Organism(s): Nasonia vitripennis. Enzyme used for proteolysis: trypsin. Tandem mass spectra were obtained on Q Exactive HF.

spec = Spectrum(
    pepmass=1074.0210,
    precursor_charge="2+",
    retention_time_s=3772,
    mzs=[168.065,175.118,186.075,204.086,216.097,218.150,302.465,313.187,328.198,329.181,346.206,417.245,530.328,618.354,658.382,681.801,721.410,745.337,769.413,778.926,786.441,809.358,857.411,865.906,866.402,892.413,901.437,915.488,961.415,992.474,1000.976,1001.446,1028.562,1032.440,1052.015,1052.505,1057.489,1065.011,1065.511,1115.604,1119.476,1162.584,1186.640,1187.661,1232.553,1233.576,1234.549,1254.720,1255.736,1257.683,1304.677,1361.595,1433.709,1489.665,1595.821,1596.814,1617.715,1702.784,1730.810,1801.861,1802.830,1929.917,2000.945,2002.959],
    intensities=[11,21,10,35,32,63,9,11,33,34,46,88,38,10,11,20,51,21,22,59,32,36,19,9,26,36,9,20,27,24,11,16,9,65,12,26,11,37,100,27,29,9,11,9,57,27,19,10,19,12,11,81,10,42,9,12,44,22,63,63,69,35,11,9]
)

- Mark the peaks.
  y2 at 218.150; y3 at 346.206; y4 at 417.245; y5 at 530.328; y6 at 658.382; y7 at 786.441; y8 at 915.488; y9 at 1028.562; y10 at 1115.604; y11 at 1186.640; y13²⁺ at 721.410; y14²⁺ at 778.926; b2 at 216.097; b8 at 961.415; b9 at 1032.440; b10 at 1119.476; b11 at 1232.553; b12 at 1361.595; b13 at 1489.665; b13²⁺ at 745.337; b14 at 1617.715; b14²⁺ at 809.358; b15 at 1730.810; b15²⁺ at 865.906; b16 at 1801.861; b16²⁺ at 901.437; b17 at 1929.917; b18 at 2000.945; b18²⁺ at 1000.976; y3-H2O at 328.198; y3-NH3 at 329.181; y7-NH3 at 769.413; b16-H2O²⁺ at 892.413; b18-NH3²⁺ at 992.474; precursor-H2O²⁺ at 1065.011; precursor-NH3²⁺ at 1065.511; internal QLA at 313.187

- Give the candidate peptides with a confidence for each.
  TNMEDDRVASLEQQLAQAK
Probability correct: 99%

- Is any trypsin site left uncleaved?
  Cleavage was missed after R7, for a total of 1.

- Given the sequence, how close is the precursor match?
  The calculated m/z comes out at 1074.0235, for an error of -2.3 ppm.

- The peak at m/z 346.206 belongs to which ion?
  The annotation at m/z 346.206 is y3, which stands for the last 3 residues (QAK), charge 1+.